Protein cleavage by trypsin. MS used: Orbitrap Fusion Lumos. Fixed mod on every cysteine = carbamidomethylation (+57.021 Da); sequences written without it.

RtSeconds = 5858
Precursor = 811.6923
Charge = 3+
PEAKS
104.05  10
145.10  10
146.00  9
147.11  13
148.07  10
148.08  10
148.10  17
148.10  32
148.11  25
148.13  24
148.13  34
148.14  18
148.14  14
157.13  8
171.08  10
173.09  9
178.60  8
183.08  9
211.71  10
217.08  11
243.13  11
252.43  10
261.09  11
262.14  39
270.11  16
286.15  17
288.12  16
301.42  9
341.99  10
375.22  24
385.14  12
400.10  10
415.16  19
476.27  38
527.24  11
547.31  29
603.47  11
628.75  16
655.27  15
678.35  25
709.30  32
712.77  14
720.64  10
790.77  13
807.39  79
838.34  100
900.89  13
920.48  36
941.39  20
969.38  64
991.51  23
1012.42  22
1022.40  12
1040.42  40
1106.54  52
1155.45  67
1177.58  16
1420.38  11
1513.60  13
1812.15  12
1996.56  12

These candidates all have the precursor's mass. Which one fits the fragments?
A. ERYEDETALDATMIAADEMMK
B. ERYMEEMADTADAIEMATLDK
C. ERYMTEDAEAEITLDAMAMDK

ERYMEEMADTADAIEMATLDK, candidate B.

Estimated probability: 99%
Ion assignments: {"Imm-M": 104.05, "TA-CO internal": 145.10, "y1": 147.11, "TA internal": 173.09, "DT internal": 217.08, "IE internal": 243.13, "ME internal": 261.09, "y2": 262.14, "ADT-H2O internal": 270.11, "b2": 286.15, "ADT internal": 288.12, "y3": 375.22, "y4": 476.27, "y5": 547.31, "b10^2": 628.75, "b11-H2O^2": 655.27, "y6": 678.35, "b5": 709.30, "b12-H2O^2": 712.77, "y7": 807.39, "b6": 838.34, "y8": 920.48, "a7": 941.39, "b7": 969.38, "y9": 991.51, "a8": 1012.42, "b8-H2O": 1022.40, "b8": 1040.42, "y10": 1106.54, "b9": 1155.45, "y11": 1177.58, "b13": 1513.60}